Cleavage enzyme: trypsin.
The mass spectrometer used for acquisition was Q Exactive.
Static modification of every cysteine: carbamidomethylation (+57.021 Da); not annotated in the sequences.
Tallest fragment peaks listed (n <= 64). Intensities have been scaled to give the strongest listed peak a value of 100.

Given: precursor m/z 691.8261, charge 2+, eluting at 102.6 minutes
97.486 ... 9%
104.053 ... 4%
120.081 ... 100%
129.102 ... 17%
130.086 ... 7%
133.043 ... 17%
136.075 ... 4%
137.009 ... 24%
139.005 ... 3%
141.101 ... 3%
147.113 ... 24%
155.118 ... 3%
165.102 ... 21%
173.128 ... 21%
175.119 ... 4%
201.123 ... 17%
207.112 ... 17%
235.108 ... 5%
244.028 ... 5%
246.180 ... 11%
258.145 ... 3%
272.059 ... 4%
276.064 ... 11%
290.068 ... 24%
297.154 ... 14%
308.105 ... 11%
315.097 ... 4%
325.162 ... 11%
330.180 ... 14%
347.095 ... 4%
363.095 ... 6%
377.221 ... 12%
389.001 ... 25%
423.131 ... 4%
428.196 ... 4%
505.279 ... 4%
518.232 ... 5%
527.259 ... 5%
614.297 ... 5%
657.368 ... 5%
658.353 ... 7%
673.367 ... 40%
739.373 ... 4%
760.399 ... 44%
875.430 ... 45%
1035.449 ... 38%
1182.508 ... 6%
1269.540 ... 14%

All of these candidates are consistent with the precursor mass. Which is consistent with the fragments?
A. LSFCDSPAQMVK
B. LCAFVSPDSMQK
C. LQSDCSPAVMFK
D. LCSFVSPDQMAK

Choice A (LSFCDSPAQMVK).

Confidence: 99%
Fragment ions: 104.053 = M immonium | 120.081 = F immonium | 129.102 = y1-H2O | 130.086 = y1-NH3 | 133.043 = C(cam) immonium | 147.113 = y1 | 173.128 = a2 | 201.123 = b2 | 207.112 = SF-CO internal | 235.108 = SF internal | 246.180 = y2 | 276.064 = CD internal | 297.154 = PAQ internal | 308.105 = FC internal | 330.180 = b3-H2O | 363.095 = CDS internal | 377.221 = y3 | 423.131 = FCD internal | 428.196 = PAQM internal | 505.279 = y4 | 518.232 = y9 2+ | 527.259 = PAQMV internal | 673.367 = y6 | 760.399 = y7 | 875.430 = y8 | 1035.449 = y9 | 1182.508 = y10 | 1269.540 = y11